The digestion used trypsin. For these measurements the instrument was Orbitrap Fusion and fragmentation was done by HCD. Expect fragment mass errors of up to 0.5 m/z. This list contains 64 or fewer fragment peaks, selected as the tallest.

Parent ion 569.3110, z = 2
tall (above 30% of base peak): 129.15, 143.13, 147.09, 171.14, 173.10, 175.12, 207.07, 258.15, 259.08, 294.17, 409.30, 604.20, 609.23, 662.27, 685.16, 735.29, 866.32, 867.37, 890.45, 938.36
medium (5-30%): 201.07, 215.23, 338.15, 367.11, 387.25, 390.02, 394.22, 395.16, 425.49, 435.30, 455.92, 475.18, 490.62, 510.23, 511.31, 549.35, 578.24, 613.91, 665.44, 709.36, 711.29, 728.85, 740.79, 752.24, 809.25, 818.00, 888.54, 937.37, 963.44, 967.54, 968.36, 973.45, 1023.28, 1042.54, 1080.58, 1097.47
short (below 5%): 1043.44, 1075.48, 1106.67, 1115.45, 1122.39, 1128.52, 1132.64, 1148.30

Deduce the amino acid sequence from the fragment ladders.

Precursor record: m/z 569.3110 | charge 2+ | neutral mass 1136.607 Da.

The y series is read from the C-terminus and starts from water plus a proton (19.018):
y1 147.09: +128.07 = K/Q
y2 294.17: +147.08 = F
y3 409.30: +115.13 = D
y4 510.23: +100.93 = T
y5 609.23: +99.00 = V
y7 809.25: +200.02 = a gap, perhaps A + E, or C + P, or L/I + S, or T + V
y8 866.32: +57.07 = G
y9 967.54: +101.22 = T
y10 1080.58: +113.04 = L/I
Last y -> MH+ (whole peptide): 57.03 = G

The steps fix GLTG<gap 200.02>VTDF(K/Q), where a mass stands for residues that they leave open. Any L could be I.

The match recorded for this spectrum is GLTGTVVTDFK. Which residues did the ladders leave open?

200.02 = TV (calculated 200.116)
Whole peptide: calculated 1136.608 Da, measured 1136.607.

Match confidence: 0.99
Peak labels: {"129.15": "y1-H2O", "143.13": "a2", "171.14": "b2", "147.09": "y1", "294.17": "y2", "609.23": "y5", "866.32": "y8", "409.30": "y3", "511.31": "b6-H2O", "967.54": "y9", "510.23": "y4", "809.25": "y7", "711.29": "b8-H2O", "973.45": "b10-H2O", "1080.58": "y10"}